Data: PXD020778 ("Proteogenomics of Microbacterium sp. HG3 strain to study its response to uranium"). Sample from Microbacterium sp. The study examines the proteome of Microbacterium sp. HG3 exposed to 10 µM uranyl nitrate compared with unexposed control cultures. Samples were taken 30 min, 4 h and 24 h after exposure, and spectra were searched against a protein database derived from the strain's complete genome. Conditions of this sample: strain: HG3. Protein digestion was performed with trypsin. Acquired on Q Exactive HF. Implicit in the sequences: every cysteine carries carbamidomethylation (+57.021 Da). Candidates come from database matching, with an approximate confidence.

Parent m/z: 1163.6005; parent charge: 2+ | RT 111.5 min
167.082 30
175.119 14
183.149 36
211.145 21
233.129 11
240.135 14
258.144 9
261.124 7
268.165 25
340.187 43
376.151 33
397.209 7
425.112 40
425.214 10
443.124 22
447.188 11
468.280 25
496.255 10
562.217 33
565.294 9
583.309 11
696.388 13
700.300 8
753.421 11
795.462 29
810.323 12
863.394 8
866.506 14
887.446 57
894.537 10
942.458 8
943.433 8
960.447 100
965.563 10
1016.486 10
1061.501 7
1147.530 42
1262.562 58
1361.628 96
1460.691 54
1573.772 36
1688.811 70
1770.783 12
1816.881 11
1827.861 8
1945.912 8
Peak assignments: y(1) (175.119); LP-CO internal (183.149); LP internal (211.145); EK-H2O internal (240.135); EK internal (258.144); b(3) (268.165); PLE internal (340.187); y(3) (425.214); PLEK internal (468.280); y(4) (496.255); PLEKD internal (583.309); b(7) (753.421); b(8) (866.506); y(7) (887.446); b(9) (965.563); y(8) (1016.486); y(9) (1147.530); y(10) (1262.562); y(11) (1361.628); y(12) (1460.691); y(13) (1573.772); y(14) (1688.811); y(15) (1816.881); y(16) (1945.912)
Top candidate: GLPLEKDLVVDMEPFFASYR
Certainty: fairly high
Could also be: none
Modifications: none
Mass error: +6.4 ppm
Intensity explained: 62%
Cleavages seen: 14 of 19
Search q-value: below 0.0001
Precursor neutral mass: 2325.186 Da
Order not shown by the fragments: G1-P3, P14-F16, S18-Y19